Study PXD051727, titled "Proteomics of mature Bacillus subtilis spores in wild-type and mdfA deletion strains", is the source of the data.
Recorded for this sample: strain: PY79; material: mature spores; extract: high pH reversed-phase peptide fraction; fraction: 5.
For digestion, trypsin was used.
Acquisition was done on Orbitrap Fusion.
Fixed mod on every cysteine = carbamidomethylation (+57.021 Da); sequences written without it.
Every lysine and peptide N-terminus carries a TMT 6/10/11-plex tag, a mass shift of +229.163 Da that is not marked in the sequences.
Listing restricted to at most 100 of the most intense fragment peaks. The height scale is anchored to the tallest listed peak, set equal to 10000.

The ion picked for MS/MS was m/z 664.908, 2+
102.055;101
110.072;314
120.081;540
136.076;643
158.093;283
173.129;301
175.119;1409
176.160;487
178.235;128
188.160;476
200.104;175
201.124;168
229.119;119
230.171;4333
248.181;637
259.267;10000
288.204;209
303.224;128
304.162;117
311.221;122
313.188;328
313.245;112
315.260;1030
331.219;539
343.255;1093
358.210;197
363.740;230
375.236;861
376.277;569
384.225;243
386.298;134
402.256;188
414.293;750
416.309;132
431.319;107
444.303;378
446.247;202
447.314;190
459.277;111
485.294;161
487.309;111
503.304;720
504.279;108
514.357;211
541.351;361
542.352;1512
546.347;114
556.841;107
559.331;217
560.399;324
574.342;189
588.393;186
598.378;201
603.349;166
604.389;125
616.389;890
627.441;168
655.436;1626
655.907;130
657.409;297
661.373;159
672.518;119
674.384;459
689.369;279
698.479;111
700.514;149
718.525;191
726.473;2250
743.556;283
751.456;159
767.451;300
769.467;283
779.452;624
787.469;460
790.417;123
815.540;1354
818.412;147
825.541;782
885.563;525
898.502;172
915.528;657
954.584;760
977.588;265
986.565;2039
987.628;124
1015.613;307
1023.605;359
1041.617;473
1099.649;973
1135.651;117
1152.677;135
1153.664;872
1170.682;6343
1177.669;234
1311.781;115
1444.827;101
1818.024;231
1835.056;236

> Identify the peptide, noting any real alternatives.
LAQLAVESIR (high, 99%)

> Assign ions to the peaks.
175.119 -> y1, 288.204 -> y2, 375.236 -> y3, 504.279 -> y4, 603.349 -> y5, 674.384 -> y6, 787.469 -> y7, 915.528 -> y8, 986.565 -> y9, 343.255 -> b1, 414.293 -> b2, 542.352 -> b3, 655.436 -> b4, 726.473 -> b5, 825.541 -> b6, 954.584 -> b7, 1041.617 -> b8, 158.093 -> y1-NH3, 358.210 -> y3-NH3, 898.502 -> y8-NH3, 1023.605 -> b8-H2O, 315.260 -> a1, 386.298 -> a2, 514.357 -> a3, 627.441 -> a4, 698.479 -> a5, 655.907 -> parent-H2O++, 313.188 -> int AQL, 384.225 -> int AQLA, 102.055 -> imm(E), 230.171 -> cleaved tag

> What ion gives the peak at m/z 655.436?
The identity of the m/z 655.436 peak is b4: the first 4 residues (LAQL), charge 1+.

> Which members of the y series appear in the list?
y1, y2, y3, y4, y5, y6, y7, y8 and y9.

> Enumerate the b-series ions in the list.
b1, b2, b3, b4, b5, b6, b7 and b8.

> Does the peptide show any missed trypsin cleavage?
No site was missed.